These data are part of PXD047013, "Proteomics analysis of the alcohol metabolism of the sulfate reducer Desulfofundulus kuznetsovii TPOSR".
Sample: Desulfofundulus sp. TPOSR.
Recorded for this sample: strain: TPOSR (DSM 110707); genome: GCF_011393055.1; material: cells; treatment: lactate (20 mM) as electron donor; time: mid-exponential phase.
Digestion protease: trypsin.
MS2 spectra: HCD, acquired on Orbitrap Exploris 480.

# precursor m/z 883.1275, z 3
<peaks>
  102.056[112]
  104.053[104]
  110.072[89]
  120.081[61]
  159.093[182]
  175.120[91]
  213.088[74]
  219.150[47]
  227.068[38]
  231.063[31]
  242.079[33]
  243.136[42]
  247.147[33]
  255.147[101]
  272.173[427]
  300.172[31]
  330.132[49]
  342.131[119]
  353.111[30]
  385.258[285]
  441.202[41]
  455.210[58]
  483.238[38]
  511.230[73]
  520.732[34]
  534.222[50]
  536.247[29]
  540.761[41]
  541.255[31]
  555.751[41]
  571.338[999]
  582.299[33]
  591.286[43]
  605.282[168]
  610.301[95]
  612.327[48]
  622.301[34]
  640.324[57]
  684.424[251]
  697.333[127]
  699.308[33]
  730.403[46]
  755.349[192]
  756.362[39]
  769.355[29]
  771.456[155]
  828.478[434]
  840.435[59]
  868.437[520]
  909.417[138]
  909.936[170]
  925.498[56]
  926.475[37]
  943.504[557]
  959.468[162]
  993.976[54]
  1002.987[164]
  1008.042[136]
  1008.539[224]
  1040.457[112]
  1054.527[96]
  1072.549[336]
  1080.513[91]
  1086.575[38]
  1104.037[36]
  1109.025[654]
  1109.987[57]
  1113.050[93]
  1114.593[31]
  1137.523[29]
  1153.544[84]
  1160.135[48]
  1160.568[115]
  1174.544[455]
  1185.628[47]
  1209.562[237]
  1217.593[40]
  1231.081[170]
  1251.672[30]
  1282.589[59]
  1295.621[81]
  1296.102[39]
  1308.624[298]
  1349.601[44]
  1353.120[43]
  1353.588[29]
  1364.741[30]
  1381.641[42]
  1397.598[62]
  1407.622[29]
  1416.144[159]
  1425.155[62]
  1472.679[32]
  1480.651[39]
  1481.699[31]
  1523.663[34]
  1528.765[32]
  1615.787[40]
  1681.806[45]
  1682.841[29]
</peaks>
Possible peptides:
1) DDVFGVPVHMSVLHDAVVWQLAGR, 90%
Monoisotopic mass: 2646.3377 Da | Precursor error: +8.7 ppm | Backbone bonds with an ion: 9 of 23 | Protein: Large ribosomal subunit protein uL4 (rplD, A0A1M6G7V7) | Observed mass: 2646.361 Da | Residues whose order the peaks leave open: F4-G5, P7-V12, D15-V18, W19-G23
Ions assigned:
175.120 y_1
730.403 y_6
1114.593 y_10
1251.672 y_11
1364.741 y_12
1008.042 y_18++
231.063 b_2
330.132 b_3
534.222 b_5
104.053 immonium M
110.072 immonium H
120.081 immonium F
159.093 immonium W
1008.539 y_18++ iso1